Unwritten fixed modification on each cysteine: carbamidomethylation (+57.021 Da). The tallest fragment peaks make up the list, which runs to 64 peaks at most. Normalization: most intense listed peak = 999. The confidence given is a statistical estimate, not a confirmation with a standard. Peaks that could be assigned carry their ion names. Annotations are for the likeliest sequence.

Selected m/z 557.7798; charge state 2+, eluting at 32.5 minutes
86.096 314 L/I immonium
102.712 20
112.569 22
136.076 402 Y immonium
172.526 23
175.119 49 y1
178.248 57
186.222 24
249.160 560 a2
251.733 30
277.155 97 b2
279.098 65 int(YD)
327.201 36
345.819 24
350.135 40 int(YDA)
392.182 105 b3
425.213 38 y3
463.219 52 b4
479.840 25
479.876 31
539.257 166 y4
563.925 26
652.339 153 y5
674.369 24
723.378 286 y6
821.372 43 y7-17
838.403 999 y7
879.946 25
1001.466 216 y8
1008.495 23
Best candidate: LYDAINSYR
Conf.: firm, 99%
Lower-ranked matches: none close
PTMs: none | Precursor error: -0.4 ppm | Bonds covered: 7 of 8 | Precursor neutral mass: 1113.545 Da | Order not shown by the fragments: S7-Y8

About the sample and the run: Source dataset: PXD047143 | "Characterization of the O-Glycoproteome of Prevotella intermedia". Sample from Prevotella intermedia ATCC 25611 = DSM 20706. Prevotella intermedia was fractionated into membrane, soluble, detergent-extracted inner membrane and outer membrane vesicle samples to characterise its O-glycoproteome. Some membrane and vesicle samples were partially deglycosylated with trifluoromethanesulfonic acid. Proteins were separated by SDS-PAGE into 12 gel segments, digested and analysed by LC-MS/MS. Experimental condition: strain: ATCC 25611. Proteins were subjected to digestion with trypsin. The mass spectrometer was Orbitrap Fusion Lumos.